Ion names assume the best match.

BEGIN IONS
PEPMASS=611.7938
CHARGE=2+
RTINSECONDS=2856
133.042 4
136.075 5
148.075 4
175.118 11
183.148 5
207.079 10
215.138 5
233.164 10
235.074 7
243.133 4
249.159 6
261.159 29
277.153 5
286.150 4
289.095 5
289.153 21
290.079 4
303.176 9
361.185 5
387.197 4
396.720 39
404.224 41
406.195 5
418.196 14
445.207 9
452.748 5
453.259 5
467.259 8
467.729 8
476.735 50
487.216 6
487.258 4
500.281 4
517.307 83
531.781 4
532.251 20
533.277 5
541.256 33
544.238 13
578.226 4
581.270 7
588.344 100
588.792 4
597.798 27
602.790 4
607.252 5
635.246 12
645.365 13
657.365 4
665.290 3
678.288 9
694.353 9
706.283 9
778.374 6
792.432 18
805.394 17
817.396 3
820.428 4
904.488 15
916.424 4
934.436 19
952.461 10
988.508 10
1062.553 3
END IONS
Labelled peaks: 175.118: y1; 303.176: y2; 404.224: y3; 517.307: y4; 588.344: y5; 657.365: y6; 817.396: y7; 277.153: b2; 406.195: b3; 635.246: b5; 706.283: b6; 286.150: y2-NH3; 387.197: y3-NH3; 500.281: y4-NH3; 249.159: a2; 607.252: a5; 678.288: a6; 602.790: precursor-H2O²⁺; 133.042: imm C(cam); 136.075: imm Y
Best hit: YLEC(cam)S(-h2o)ALTQR, probability 90%
Mods: carbamidomethylation on C4 and dehydration on S5
Formula: C52H83N15O17S
Calculated monoisotopic mass: 1221.5812 Da
Intensity explained: 39%
Bonds covered: 8 of 9
Measured neutral mass: 1221.573 Da
Order taken from the database: Y1-L2

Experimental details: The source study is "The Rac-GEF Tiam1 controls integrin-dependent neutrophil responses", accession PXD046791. The sample is from Mus musculus. GST-Rac1-G15A pull-down on glutathione beads from fMLP-treated neutrophils; short SDS-PAGE, in-gel trypsin digestion, high-pH reversed-phase fractionation into four fractions (Oasis HLB tips); nanoLC-MS/MS on Orbitrap with FAIMS-Pro. Digest: trypsin. These are HCD spectra acquired on Orbitrap Fusion Lumos.